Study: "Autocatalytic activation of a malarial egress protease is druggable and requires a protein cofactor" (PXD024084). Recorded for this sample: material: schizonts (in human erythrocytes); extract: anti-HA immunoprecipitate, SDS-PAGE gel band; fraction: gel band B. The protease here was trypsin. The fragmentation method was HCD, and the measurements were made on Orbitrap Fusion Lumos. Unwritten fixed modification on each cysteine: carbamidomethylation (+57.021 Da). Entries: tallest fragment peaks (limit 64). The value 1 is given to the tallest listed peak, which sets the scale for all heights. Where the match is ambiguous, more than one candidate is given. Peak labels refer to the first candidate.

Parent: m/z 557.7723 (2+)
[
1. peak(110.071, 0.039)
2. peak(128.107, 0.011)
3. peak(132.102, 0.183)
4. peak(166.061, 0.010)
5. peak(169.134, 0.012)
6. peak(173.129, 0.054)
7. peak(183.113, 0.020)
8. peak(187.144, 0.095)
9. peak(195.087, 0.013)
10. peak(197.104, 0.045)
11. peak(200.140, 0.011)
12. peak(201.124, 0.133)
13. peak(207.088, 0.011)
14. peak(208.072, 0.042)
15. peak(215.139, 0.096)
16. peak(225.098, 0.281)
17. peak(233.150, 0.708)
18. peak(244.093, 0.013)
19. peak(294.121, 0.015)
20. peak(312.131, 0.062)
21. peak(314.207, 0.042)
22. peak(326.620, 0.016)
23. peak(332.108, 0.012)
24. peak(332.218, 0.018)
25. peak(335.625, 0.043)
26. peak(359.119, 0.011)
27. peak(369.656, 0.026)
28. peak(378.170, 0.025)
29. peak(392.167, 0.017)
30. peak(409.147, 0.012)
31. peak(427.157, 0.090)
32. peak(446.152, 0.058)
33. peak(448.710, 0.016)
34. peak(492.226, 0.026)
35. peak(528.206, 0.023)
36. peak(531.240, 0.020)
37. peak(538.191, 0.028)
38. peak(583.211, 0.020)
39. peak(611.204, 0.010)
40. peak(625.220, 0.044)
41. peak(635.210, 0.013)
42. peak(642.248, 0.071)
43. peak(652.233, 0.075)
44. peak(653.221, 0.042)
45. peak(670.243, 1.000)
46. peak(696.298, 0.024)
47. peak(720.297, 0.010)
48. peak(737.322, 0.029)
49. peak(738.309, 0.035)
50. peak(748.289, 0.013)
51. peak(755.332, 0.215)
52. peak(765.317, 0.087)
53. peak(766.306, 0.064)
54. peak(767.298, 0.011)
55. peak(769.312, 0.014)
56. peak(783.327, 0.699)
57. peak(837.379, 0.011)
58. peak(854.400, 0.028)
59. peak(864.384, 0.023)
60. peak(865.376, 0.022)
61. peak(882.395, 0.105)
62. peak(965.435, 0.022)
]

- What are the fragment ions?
  y1 +L = 132.102; y2 +T = 233.150; y3 +V = 332.218; b2 +SH = 225.098; b3 +S = 312.131; b4 +D = 427.157; b6 +EN = 670.243; b6 2+ = 335.625; b7 +I = 783.327; b7 2+ = 392.167; b8 +V = 882.395; b9 2+ +T = 492.226; y2-H2O = 215.139; y3-H2O = 314.207; b2-H2O = 207.088; b3-H2O = 294.121; b4-H2O = 409.147; b5-H2O = 538.191; b6-H2O = 652.233; b6-NH3 = 653.221; b6-H2O 2+ = 326.620; b7-H2O = 765.317; b7-NH3 = 766.306; b8-H2O = 864.384; b8-NH3 = 865.376; b9-H2O = 965.435; a2 = 197.104; a6 = 642.248; a7 = 755.332; a8 = 854.400; int. VT-CO = 173.129; int. VT-H2O = 183.113; int. VT = 201.124; int. EN = 244.093; int. SDE = 332.108; int. DEN = 359.119; int. SDEN = 446.152; immonium H = 110.071

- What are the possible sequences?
  SHSDENIVTL - almost certain